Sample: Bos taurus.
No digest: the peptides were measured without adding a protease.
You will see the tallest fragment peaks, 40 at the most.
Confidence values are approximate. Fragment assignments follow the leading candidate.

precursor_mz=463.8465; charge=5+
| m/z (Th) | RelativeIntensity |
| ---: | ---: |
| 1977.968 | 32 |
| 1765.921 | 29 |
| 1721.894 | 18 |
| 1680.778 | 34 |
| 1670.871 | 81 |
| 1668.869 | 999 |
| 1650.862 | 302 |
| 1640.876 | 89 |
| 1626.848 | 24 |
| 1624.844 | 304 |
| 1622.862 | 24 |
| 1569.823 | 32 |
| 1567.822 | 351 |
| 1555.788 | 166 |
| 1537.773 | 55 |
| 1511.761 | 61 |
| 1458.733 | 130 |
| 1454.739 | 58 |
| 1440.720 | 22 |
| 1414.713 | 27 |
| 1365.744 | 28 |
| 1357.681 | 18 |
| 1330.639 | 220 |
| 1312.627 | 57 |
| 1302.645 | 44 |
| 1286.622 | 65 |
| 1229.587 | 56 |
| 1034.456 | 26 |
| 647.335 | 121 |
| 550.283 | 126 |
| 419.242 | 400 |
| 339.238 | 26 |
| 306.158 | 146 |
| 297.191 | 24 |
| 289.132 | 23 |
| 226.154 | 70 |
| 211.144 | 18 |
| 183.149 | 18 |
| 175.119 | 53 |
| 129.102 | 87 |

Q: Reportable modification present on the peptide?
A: Modifications to report: none.

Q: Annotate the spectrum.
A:
175.12 y1 +R
306.16 y2 +M
419.24 y3 +L
550.28 y4 +M
647.34 y5 +P
1680.78 y14
211.14 b2 +LP
339.24 b3 +K
1365.74 b12
1567.82 b14 +MA
1668.87 b15 +T
1765.92 b16 +P
289.13 y2-NH3
1650.86 b15-H2O
183.15 a2
1640.88 a15
226.15 internal PK
297.19 internal KPA

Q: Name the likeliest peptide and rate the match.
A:
#1 LPKPAKPMSQMRMATPMLMR (confident, 99%)